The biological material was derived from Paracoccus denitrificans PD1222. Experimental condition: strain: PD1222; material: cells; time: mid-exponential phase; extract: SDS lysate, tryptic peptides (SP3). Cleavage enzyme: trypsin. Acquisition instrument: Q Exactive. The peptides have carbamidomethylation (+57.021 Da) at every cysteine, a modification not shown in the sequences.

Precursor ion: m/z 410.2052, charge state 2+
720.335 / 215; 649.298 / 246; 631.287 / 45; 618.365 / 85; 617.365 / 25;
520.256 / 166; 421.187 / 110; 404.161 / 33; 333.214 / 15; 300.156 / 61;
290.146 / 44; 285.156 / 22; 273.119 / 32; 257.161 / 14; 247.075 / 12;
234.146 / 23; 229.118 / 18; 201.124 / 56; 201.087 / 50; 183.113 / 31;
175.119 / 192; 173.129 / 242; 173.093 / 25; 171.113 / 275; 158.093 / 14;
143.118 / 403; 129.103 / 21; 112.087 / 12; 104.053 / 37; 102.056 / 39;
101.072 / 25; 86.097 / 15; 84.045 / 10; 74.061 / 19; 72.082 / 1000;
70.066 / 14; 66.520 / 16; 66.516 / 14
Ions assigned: y1 (175.119), y2 (290.146), y3 (421.187), y4 (520.256), y5 (649.298), y6 (720.335), b2 (171.113), b3 (300.156), y1-NH3 (158.093), y2-NH3 (273.119), y3-NH3 (404.161), y5-H2O (631.287), a2 (143.118), AE-CO internal (173.093), AE internal (201.087), EV-CO internal (201.124), EV internal (229.118), MD internal (247.075), Imm-V (72.082), Imm-E-H2O (84.045), Imm-E (102.056), Imm-M (104.053), Imm-R-NH3 (112.087)
Best hit: VAEVMDR (very strong, 99%)
Calculated mass: 818.3956 Da | Mass error: +0.3 ppm | Bond coverage: 6 of 6 | Species: Paracoccus denitrificans | Measured neutral mass: 818.396 Da | Order not shown by the fragments: none